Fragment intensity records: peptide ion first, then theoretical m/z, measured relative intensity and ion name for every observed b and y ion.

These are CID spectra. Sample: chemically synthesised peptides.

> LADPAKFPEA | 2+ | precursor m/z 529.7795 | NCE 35
185.128 (22) b2
219.098 (1) y2
300.155 (63) b3
316.150 (36) y3
380.205 (28) y7 2+
397.208 (3) b4
420.734 (9) b8 2+
437.719 (90) y8 2+
463.219 (20) y4
468.245 (7) b5
473.237 (1) y9 2+
485.256 (83) b9 2+
591.314 (5) y5
596.340 (15) b6
662.351 (5) y6
743.409 (35) b7
759.404 (100) y7
840.461 (4) b8
874.430 (49) y8
945.468 (3) y9
969.504 (5) b9

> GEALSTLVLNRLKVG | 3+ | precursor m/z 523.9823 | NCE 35
187.071 (7) b2
258.108 (6) b3
343.719 (5) y6 2+
371.193 (5) b4
400.261 (2) y7 2+
449.795 (4) y8 2+
458.225 (2) b5
506.337 (12) y9 2+
556.861 (8) y10 2+
577.830 (1) b11 2+
600.377 (31) y11 2+
656.919 (31) y12 2+
692.438 (100) y13 2+
747.954 (2) b14 2+

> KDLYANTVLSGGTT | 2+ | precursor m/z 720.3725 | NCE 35
221.113 (2) y2
335.156 (2) y4
357.213 (6) b3
403.706 (17) b7 2+
422.188 (28) y5
520.277 (19) b4
535.272 (66) y6
591.314 (26) b5
610.320 (11) b12 2+
634.341 (17) y7
660.843 (57) b13 2+
705.357 (15) b6
735.388 (11) y8
806.404 (21) b7
849.431 (19) y9
905.473 (92) b8
920.468 (26) y10
1018.557 (100) b9
1083.532 (11) y11
1105.589 (40) b10
1162.610 (13) b11
1219.632 (19) b12

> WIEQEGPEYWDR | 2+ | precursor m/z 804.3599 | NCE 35
290.146 (4) y2
300.171 (9) b2
429.213 (8) b3
476.225 (21) y3
526.228 (1) y8 2+
557.272 (7) b4
590.257 (1) y9 2+
639.289 (21) y4
654.778 (8) y10 2+
686.314 (24) b5
711.320 (2) y11 2+
743.336 (8) b6
768.331 (2) y5
865.384 (41) y6
922.405 (100) y7
969.431 (5) b8
1051.448 (33) y8
1132.495 (8) b9
1179.506 (24) y9
1308.549 (48) y10
1318.574 (4) b10
1421.633 (2) y11
1433.601 (4) b11

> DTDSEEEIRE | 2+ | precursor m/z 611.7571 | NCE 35
217.082 (10) b2
304.162 (100) y2
332.109 (12) b3
417.246 (38) y3
419.141 (15) b4
503.720 (11) y8 2+
538.231 (100) b9 2+
546.288 (38) y4
548.183 (25) b5
554.244 (3) y9 2+
675.331 (63) y5
677.226 (22) b6
804.373 (30) y6
806.269 (30) b7
891.405 (35) y7
919.353 (91) b8
1006.432 (44) y8
1075.454 (48) b9

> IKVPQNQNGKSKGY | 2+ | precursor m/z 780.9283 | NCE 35
242.186 (8) b2
341.255 (20) b3
367.198 (3) y3
454.230 (6) y4
554.317 (2) b10 2+
566.366 (1) b5
582.325 (3) y5
597.833 (2) b11 2+
610.805 (44) y11 2+
639.346 (4) y6
660.339 (37) y12 2+
661.881 (29) b12 2+
680.409 (3) b6
690.391 (9) b13 2+
724.386 (5) y13 2+
753.389 (5) y7
808.468 (1) b7
881.448 (1) y8
922.510 (2) b8
979.532 (2) b9
995.490 (6) y9
1107.627 (14) b10
1123.549 (1) y10
1194.659 (2) b11
1220.602 (100) y11
1319.670 (9) y12

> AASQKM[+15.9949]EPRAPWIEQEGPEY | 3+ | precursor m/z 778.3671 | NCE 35
408.177 (11) y3
465.198 (14) y4
508.253 (5) b9 2+
543.772 (13) b10 2+
592.298 (2) b11 2+
594.241 (9) y5
633.302 (2) b6
685.338 (22) b12 2+
722.299 (14) y6
737.852 (3) y12 2+
741.880 (66) b13 2+
762.345 (8) b7
786.378 (2) y13 2+
806.401 (34) b14 2+
851.342 (14) y7
859.398 (1) b8
870.430 (51) b15 2+
924.417 (1) y15 2+
934.952 (100) b16 2+
963.462 (93) b17 2+
964.426 (35) y8
988.465 (2) y16 2+
1011.989 (2) b18 2+
1052.494 (2) y17 2+
1076.510 (59) b19 2+
1086.536 (1) b10
1096.010 (2) y18 2+
1247.558 (4) y10

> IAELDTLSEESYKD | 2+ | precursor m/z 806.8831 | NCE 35
262.140 (10) y2
314.171 (15) b3
425.203 (11) y3
427.255 (10) b4
429.180 (6) y7 2+
512.235 (29) y4
536.246 (3) y9 2+
542.282 (14) b5
641.278 (26) y5
643.330 (20) b6
650.301 (1) y11 2+
714.822 (16) y12 2+
740.364 (11) b13 2+
750.341 (12) y13 2+
756.414 (44) b7
770.320 (27) y6
843.446 (7) b8
857.352 (100) y7
970.436 (29) y8
972.488 (10) b9
1071.484 (37) y9
1101.531 (20) b10
1186.511 (58) y10
1188.563 (11) b11
1299.595 (27) y11
1351.626 (24) b12
1428.638 (16) y12
1499.675 (4) y13

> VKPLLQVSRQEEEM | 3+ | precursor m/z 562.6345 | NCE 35
228.171 (3) b2
279.101 (8) y2
340.229 (2) b6 2+
389.763 (6) b7 2+
408.144 (2) y3
454.693 (1) y7 2+
504.227 (4) y8 2+
511.329 (5) b9 2+
537.186 (2) y4
551.392 (3) b5
575.359 (3) b10 2+
639.880 (13) b11 2+
665.245 (2) y5
679.450 (2) b6
704.401 (35) b12 2+
729.867 (10) y12 2+
768.923 (100) b13 2+
778.519 (2) b7
821.346 (1) y6
908.378 (4) y7
1007.446 (2) y8

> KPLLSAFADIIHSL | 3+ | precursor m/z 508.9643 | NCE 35
170.123 (2) b3 2+
219.134 (9) y2
226.155 (2) b2
235.142 (4) y4 2+
291.684 (6) y5 2+
305.700 (2) b6 2+
339.239 (3) b3
349.198 (11) y6 2+
356.193 (24) y3
379.234 (11) b7 2+
384.716 (19) y7 2+
414.753 (38) b8 2+
452.323 (56) b4
458.250 (18) y8 2+
469.277 (100) y4
472.266 (39) b9 2+
493.769 (31) y9 2+
528.808 (76) b10 2+
539.355 (3) b5
582.361 (18) y5
585.350 (23) b11 2+
593.827 (2) y11 2+
610.392 (19) b6
653.880 (49) b12 2+
697.388 (81) y6
698.895 (36) y13 2+
757.461 (23) b7
768.425 (20) y7
828.498 (9) b8
915.493 (1) y8
943.525 (12) b9
1056.609 (2) b10

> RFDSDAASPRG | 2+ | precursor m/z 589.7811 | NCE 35
244.135 (1) y5 2+
304.177 (2) b2
329.193 (5) y3
416.225 (5) y4
419.204 (39) b3
474.215 (4) b9 2+
487.262 (5) y5
506.236 (6) b4
552.265 (31) b10 2+
558.299 (100) y6
621.263 (65) b5
673.326 (2) y7
692.300 (2) b6
760.358 (49) y8
763.337 (10) b7
850.369 (19) b8
875.385 (7) y9
1022.454 (8) y10

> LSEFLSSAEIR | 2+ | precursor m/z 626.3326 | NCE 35
201.123 (2) b2
288.203 (14) y2
330.166 (6) b3
417.246 (15) y3
477.234 (19) b4
488.283 (19) y4
526.275 (8) y9 2+
569.791 (4) y10 2+
575.315 (38) y5
590.318 (39) b5
662.347 (100) y6
677.350 (10) b6
764.383 (5) b7
775.431 (41) y7
835.420 (8) b8
922.499 (30) y8
964.462 (10) b9
1051.542 (15) y9
1077.546 (8) b10
1138.574 (4) y10

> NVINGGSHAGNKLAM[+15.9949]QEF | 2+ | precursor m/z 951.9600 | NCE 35
327.203 (7) b3
423.187 (7) y3
425.712 (3) b9 2+
441.246 (7) b4
454.223 (20) b10 2+
498.267 (7) b5
527.255 (7) y9 2+
555.289 (7) b6
570.223 (17) y4
641.260 (10) y5
642.321 (7) b7
667.352 (3) b14 2+
703.330 (3) y13 2+
731.841 (10) y14 2+
740.870 (10) b15 2+
754.344 (20) y6
779.379 (30) b8
788.862 (23) y15 2+
804.899 (43) b16 2+
845.404 (67) y16 2+
850.417 (37) b9
869.420 (100) b17 2+
882.439 (17) y7
894.939 (13) y17 2+
907.438 (20) b10
996.482 (7) y8
1021.481 (23) b11
1053.503 (47) y9
1124.541 (37) y10
1149.576 (27) b12
1261.599 (23) y11
1262.660 (17) b13
1333.697 (57) b14
1348.631 (17) y12
1405.653 (10) y13
1462.674 (23) y14
1480.733 (17) b15
1576.717 (13) y15

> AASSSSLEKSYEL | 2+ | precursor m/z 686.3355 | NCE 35
230.114 (1) b3
261.145 (4) y2
317.146 (2) b4
384.692 (4) y6 2+
404.178 (1) b5
424.208 (5) y3
431.219 (9) b9 2+
441.234 (3) y7 2+
474.735 (2) b10 2+
484.750 (2) y8 2+
491.210 (3) b6
511.240 (7) y4
528.266 (4) y9 2+
556.267 (8) b11 2+
571.782 (8) y10 2+
604.294 (12) b7
615.298 (17) y11 2+
620.788 (100) b12 2+
639.335 (18) y5
650.817 (10) y12 2+
733.336 (13) b8
768.377 (19) y6
861.431 (9) b9
881.461 (9) y7
948.463 (13) b10
968.494 (12) y8
1055.526 (9) y9
1111.527 (44) b11
1142.558 (6) y10
1229.590 (3) y11
1240.569 (11) b12